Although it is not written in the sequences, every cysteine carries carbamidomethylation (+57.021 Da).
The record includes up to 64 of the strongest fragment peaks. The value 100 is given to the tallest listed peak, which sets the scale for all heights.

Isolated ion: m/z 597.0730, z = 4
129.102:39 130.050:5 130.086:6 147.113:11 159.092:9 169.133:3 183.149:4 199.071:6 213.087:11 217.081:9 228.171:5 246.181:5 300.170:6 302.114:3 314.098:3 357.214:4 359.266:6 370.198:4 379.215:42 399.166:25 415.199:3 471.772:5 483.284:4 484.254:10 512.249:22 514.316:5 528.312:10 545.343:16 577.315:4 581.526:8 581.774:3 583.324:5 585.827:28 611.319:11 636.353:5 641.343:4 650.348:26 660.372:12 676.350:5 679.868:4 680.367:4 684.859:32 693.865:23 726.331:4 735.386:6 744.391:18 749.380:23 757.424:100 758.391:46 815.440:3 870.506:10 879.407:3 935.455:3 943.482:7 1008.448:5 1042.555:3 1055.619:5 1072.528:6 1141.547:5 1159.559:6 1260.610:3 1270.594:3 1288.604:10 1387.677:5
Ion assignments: y1+ +K 147.113 | y2+ +V 246.181 | y3+ +L 359.266 | y4+ +W 545.343 | y5+ +D 660.372 | y6+ +P 757.424 | y6++ 379.215 | y7+ +L 870.506 | b2+ +KV 228.171 | b3+ +E 357.214 | b8++ 471.772 | b9+ +I 1055.619 | b9++ 528.312 | b10++ +D 585.827 | b11++ +E 650.348 | b12++ +S 693.865 | b13++ +E 758.391 | y1-H2O+ 129.102 | y1-NH3+ 130.086 | b10-NH3++ 577.315 | b11-H2O++ 641.343 | b12-H2O++ 684.859 | b13-H2O++ 749.380 | int(ES-H2O) 199.071 | int(PD) 213.087 | int(ES) 217.081 | int(WL) 300.170 | int(DW) 302.114 | int(PDW) 399.166 | int(DWL) 415.199 | int(LPDW) 512.249 | int(PDWLV) 611.319 | W immonium 159.092
Peptide: KVETQSRLIDESELPDWLVK (confident, 99%)
Modifications: none
Calculated mass: 2384.2587 Da
Precursor mass error: +1.7 ppm
Bonds covered: 14 of 19
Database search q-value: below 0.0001
From protein: ATP-dependent helicase brm (LOC113492515, A0A7E5VBY5)
Location: 1395-1414
Species: Trichoplusia ni
Neutral mass: 2384.263 Da

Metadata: Sampled organism(s): Trichoplusia ni. Recorded for this sample: strain: High Five cells; material: purified recombinant human UBR4/KCMF1/CALM1 complex with copurified insect proteins; extract: HisTrap affinity and size-exclusion purification. Cleavage enzyme: trypsin. Measured on Orbitrap Exploris 480 (HCD).